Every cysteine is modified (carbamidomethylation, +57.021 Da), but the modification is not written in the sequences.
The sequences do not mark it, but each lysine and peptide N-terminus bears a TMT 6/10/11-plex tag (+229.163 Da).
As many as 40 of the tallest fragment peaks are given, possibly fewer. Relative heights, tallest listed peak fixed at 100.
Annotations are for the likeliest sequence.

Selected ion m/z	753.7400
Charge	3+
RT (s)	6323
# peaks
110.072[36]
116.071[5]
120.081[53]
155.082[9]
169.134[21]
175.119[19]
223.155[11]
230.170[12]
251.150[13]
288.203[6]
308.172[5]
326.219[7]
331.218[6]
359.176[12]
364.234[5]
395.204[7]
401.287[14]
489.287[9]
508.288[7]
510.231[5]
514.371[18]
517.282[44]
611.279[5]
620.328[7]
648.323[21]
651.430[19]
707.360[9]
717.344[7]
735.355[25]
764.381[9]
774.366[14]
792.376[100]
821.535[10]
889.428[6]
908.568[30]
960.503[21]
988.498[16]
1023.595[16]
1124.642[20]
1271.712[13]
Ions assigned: 175.119 -> y1+ +R; 288.203 -> y2+ +L; 401.287 -> y3+ +I; 514.371 -> y4+ +I; 651.430 -> y5+ +H; 326.219 -> y5++; 821.535 -> y7+ +GI; 908.568 -> y8+ +S; 1023.595 -> y9+ +D; 1124.642 -> y10+ +T; 1271.712 -> y11+ +F; 331.218 -> b1+ +T; 517.282 -> b3+ +GE; 648.323 -> b4+ +M; 735.355 -> b5+ +S; 792.376 -> b6+ +G; 889.428 -> b7+ +P; 988.498 -> b8+ +V; 717.344 -> b5-H2O+; 774.366 -> b6-H2O+; 489.287 -> a3+; 620.328 -> a4+; 707.360 -> a5+; 764.381 -> a6+; 960.503 -> a8+; 155.082 -> internal-GP; 223.155 -> internal-IH-CO; 251.150 -> internal-IH; 308.172 -> internal-GIH; 364.234 -> internal-IHI; 395.204 -> internal-SGIH; 110.072 -> imm H; 120.081 -> imm F; 230.170 -> intact tag
Matches:
1. TGEMSGPVFTDSGIHIILR: 0.99
Error: +2.2 ppm
Share of listed intensity explained: 92%
Backbone bonds with an ion: 16 of 18
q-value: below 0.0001
Species: Homo sapiens
Observed mass: 2258.198 Da
Stretches of unproven order: G2-E3, G13-I14

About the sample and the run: This sample is of Homo sapiens origin. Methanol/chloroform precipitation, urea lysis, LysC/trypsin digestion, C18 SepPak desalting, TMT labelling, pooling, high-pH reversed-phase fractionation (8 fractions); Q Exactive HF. The sample: run type: fraction series; material: cells; fraction: 7. For digestion, trypsin was used. Spectra were recorded on Q Exactive HF using HCD fragmentation.